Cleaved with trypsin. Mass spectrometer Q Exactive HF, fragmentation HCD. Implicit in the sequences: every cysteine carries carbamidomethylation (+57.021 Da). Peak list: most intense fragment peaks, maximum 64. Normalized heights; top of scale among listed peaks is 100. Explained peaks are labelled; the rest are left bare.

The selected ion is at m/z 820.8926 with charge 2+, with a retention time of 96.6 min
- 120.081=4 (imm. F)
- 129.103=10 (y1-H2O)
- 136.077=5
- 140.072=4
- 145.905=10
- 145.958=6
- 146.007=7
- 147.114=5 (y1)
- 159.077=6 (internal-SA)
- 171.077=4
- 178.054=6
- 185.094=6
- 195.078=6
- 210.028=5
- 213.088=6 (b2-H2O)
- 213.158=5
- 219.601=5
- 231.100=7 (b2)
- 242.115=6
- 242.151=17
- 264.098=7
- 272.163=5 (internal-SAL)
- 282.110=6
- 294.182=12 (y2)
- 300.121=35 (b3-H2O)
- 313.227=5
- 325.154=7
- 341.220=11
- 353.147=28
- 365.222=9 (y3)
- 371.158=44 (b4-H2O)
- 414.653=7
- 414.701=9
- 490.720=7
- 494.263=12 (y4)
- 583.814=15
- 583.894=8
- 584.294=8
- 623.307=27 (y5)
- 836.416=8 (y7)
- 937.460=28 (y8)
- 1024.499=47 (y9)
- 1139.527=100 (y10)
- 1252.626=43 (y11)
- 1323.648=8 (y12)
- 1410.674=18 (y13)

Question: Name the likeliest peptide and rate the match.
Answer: ETSALDSTNVEEAFK 99%